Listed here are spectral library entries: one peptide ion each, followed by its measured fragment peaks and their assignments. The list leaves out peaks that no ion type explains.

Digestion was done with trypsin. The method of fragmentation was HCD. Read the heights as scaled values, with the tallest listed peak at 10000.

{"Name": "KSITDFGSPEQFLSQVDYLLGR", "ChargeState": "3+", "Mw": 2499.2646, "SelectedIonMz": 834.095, "mz": [120.0814, 136.0766, 175.1198, 183.1137, 197.1296, 199.1085, 200.1404, 201.1249, 215.1404, 216.0977, 227.1035, 228.1358, 232.1410, 233.1662, 261.1608, 345.2269, 355.1623, 458.2384, 458.3134, 531.7629, 545.2928, 595.7896, 621.3774, 669.3239, 692.3664, 736.4045, 818.4065, 836.4283, 946.4924, 963.5317, 1033.5391, 1044.5056, 1050.5608, 1062.5179, 1163.6393, 1190.5743, 1310.7151, 1337.6469], "h": [10000, 2544, 2905, 657, 623, 605, 899, 895, 531, 1152, 1927, 872, 2695, 801, 587, 1506, 3171, 527, 956, 586, 630, 823, 3625, 908, 549, 4272, 1624, 6025, 920, 2036, 1017, 682, 7793, 1682, 2476, 2300, 995, 1558], "annotation": ["Imm-F", "Imm-Y", "y1", "int SI-H2O", "int IT-H2O", "b2-NH3", "int QV-CO", "int SI", "int IT", "int SQ", "int PE", "int QV", "y2", "int FL-CO", "int FL", "y3", "int PEQ", "b9-H2O++", "y4", "b10++", "b5", "b11++", "y5", "b12++", "b6", "y6", "b8-H2O", "b8", "y8-NH3", "y8", "y9-NH3", "b10-H2O", "y9", "b10", "y10", "b11", "y11", "b12"]}
Posterior probability: 0.99

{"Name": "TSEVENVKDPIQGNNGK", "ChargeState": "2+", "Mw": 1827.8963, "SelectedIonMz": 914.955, "mz": [129.1029, 130.0871, 147.1135, 161.0935, 171.0778, 186.1254, 189.0880, 201.1257, 204.1354, 217.0832, 229.1196, 244.0929, 300.1197, 318.1316, 318.1796, 417.1961, 432.2224, 489.2445, 546.2424, 600.2811, 617.3032, 643.2665, 660.2888, 742.3287, 756.4008, 759.3528, 810.4205, 827.4436, 905.9490, 906.4480, 942.4583, 1002.4745, 1053.5520, 1070.5612, 1169.6222, 1266.6365, 1283.6743, 1395.6876, 1412.7150], "h": [6521, 987, 2539, 943, 1633, 1346, 1461, 878, 2650, 854, 1031, 863, 4571, 5181, 1465, 2824, 864, 4188, 1406, 2535, 2859, 1072, 1263, 1089, 1015, 2236, 2671, 10000, 864, 2527, 3833, 3454, 854, 5000, 911, 1241, 2479, 1242, 1823], "annotation": ["y1-H2O", "y1-NH3", "y1", "a2", "b2-H2O", "y2-H2O", "b2", "int EV-CO", "y2", "int SE", "int EV", "int EN", "b3-H2O", "b3", "y3", "b4", "y4", "y5", "b5", "y6-NH3", "y6", "b6-NH3", "b6", "b7-NH3", "y14++", "b7", "y8-NH3", "y8", "precursor-H2O++", "precursor-NH3++", "y9", "b9", "y10-NH3", "y10", "y11", "y12-NH3", "y12", "y13-NH3", "y13"]}
Posterior probability: 0.99